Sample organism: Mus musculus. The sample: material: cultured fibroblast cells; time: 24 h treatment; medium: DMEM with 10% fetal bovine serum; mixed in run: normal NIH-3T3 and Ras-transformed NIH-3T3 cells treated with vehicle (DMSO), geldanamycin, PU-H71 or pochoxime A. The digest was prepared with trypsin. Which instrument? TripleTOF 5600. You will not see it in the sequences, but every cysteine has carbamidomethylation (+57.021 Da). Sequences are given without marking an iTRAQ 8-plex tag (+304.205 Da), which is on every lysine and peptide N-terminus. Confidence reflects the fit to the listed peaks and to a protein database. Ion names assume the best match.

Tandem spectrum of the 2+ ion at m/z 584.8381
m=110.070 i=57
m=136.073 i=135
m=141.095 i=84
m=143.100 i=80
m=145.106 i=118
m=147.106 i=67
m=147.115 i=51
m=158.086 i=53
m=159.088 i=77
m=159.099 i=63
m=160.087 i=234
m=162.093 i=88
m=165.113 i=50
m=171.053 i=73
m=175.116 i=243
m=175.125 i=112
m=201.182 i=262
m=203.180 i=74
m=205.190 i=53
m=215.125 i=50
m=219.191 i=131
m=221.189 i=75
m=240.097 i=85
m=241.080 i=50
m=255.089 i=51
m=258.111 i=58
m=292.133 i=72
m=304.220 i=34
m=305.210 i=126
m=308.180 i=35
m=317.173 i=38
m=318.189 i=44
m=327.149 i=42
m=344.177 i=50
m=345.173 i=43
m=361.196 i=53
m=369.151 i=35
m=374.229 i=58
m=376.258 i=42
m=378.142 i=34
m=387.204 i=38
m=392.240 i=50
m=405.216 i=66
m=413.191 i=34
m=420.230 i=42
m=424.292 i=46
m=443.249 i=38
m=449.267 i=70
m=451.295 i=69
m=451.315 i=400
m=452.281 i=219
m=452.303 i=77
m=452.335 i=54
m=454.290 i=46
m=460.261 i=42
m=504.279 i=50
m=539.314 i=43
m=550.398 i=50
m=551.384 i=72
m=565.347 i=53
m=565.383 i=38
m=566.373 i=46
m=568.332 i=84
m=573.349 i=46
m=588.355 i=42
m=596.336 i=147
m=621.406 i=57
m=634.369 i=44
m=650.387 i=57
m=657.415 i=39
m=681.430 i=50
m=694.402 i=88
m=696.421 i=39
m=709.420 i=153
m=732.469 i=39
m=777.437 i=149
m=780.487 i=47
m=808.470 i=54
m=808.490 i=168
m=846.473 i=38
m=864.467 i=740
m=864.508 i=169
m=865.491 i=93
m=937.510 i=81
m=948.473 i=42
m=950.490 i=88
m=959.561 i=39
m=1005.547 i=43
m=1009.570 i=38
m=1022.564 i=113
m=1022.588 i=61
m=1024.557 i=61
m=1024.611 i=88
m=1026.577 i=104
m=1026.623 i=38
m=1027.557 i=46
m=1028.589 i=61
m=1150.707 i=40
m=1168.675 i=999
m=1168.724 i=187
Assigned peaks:
175.116,y1
305.210,intact tag
344.177,y2-NH3
361.196,y2
392.240,b1
443.249,y3-NH3
449.267,b2
460.261,y3
568.332,a3
573.349,y4
596.336,b3
709.420,b4
777.437,y6
780.487,a5
808.490,b5
1168.675,precursor
Assignment: SGFLVWR, 0.90
Elemental formula: C49[13C]7H85N14[15N]O12
Monoisotopic mass: 1167.6707 Da
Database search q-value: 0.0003
Protein's organism: Mus musculus
Neutral mass: 1167.662 Da